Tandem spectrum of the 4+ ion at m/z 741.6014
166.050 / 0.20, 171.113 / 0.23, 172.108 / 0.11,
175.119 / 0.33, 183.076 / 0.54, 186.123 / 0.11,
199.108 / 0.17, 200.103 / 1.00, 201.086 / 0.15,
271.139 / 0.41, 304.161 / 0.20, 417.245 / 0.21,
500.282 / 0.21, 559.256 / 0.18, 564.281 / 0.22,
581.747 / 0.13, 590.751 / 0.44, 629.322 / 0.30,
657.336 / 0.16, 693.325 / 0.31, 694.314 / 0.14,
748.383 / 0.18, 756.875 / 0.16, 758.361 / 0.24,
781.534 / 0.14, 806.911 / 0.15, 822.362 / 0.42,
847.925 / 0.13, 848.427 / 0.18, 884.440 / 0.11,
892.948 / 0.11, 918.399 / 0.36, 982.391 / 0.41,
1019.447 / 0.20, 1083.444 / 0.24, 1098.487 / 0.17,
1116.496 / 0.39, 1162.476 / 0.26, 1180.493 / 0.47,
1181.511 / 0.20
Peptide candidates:
- AQAETGEIKGHYLNVTAPTC(+57.02)EEM(+15.99)LER	90%
PTMs: carbamidomethylation on C20 and oxidation on M23 | Formula: C124H199N35O45S2 | Theoretical neutral mass: 2962.3801 Da | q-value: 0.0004 | Observed mass: 2962.376 Da | Order not fixed by the main ion series: A1-Q2, E4-N14, V15-A17
Annotated peaks:
  171.113 PT-28 internal
  172.108 a2
  175.119 y1
  183.076 b2-17
  186.123 KG internal
  199.108 PT internal
  200.103 b2
  201.086 AE internal
  271.139 b3
  304.161 y2
  417.245 y3
  500.282 y4-64
  564.281 y4
  581.747 y9-18^2
  590.751 y9^2
  629.322 y5-64
  693.325 y5
  756.875 b14^2
  822.362 y6
  847.925 b16-18^2
  848.427 b16-17^2
  918.399 y7-64
  982.391 y7
  1019.447 y8-64
  1083.444 y8
  1116.496 y9-64
  1162.476 y9-18
  1180.493 y9

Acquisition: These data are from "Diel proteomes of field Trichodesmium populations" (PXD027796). The sample: organism: Trichodesmium; material: colonies of mixed morphology; setting: open ocean surface, subtropical Atlantic; extract: SDS protein extract, tryptic digest. The digest was prepared with trypsin. The instrument used was Q Exactive HF.